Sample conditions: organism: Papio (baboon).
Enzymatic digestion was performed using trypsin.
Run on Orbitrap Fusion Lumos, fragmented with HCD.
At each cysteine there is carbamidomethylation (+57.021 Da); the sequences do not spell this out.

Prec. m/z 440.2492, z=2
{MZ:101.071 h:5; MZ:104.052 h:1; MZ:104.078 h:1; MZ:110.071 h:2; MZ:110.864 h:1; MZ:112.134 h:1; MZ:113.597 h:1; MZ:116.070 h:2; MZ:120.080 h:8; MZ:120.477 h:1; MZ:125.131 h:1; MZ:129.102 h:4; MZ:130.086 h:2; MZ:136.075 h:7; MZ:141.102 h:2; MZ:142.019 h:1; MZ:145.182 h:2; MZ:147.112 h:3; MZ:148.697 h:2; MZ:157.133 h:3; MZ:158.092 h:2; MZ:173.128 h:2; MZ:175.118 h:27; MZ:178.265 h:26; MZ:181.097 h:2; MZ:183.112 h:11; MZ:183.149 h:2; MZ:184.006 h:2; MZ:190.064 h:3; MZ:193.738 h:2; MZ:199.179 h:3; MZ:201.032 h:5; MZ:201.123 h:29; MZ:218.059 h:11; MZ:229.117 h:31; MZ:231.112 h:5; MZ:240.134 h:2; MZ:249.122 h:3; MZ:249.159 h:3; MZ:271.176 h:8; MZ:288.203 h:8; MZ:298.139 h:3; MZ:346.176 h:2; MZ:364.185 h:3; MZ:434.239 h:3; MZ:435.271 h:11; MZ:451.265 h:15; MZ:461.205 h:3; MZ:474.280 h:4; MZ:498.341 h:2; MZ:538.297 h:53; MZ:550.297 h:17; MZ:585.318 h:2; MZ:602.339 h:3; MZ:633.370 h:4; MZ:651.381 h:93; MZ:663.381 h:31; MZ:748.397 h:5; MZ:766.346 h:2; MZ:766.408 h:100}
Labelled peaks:
ion	m/z
y1	175.118
y2	288.203
y3	451.265
y4	538.297
y5	651.381
y6	766.408
b2	229.117
y1-17	158.092
y2-17	271.176
y3-17	434.239
y5-18	633.370
y6-18	748.397
a2	201.123
internal-LSY-18	346.176
internal-LSY	364.185
Y immonium	136.075
Leading candidate: IDLSYLR
Assignment confidence: firm, 99%
Elemental formula: C40H66N10O12 | Mass error: -2.6 ppm | Backbone bonds with an ion: 6 of 6 | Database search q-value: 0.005 | Protein: Deaminated glutathione amidase (NIT1, A0A096N0T0) | Neutral mass: 878.484 Da | Order not shown by the fragments: none